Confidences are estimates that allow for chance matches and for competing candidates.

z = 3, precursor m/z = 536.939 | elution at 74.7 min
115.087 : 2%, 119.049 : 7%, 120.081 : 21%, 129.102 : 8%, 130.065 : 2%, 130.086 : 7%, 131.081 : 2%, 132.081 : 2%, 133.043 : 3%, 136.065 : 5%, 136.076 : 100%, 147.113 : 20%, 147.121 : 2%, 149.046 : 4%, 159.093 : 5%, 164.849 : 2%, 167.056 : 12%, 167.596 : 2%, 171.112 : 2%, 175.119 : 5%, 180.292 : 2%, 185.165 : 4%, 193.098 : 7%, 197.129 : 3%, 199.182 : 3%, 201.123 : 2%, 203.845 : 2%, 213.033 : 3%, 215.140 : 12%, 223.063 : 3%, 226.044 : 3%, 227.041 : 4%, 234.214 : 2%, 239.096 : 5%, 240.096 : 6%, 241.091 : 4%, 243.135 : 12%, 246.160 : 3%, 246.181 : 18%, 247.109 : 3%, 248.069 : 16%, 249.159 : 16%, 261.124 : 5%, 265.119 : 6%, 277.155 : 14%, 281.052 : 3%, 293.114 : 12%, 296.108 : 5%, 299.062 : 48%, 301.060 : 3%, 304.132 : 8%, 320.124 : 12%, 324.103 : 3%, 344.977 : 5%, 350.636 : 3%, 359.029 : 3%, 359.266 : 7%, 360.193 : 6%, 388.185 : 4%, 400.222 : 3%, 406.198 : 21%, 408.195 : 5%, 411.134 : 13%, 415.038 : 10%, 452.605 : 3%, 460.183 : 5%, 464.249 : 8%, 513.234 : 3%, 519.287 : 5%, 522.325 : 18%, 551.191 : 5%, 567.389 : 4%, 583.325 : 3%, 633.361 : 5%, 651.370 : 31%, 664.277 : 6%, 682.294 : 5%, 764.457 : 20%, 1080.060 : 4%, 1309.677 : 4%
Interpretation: SC(cam)YLTGYLEYLVK (prob. 99%)
Intensity explained: 45%
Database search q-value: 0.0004
Order taken from the database: S1-C2, L4-G6
Peak assignments: {"136.076": "immonium Y", "651.370": "y5", "406.198": "internal-YLE", "147.113": "y1", "764.457": "y6", "246.181": "y2", "522.325": "y4", "248.069": "b2", "411.134": "b3", "129.102": "y1-H2O", "130.086": "y1-NH3", "359.266": "y3", "664.277": "b6-H2O", "633.361": "y5-H2O", "682.294": "b6", "388.185": "internal-YLE-H2O", "133.043": "immonium C(cam)"}

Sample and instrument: Protein cleavage by trypsin. For these spectra the fragmentation method was HCD.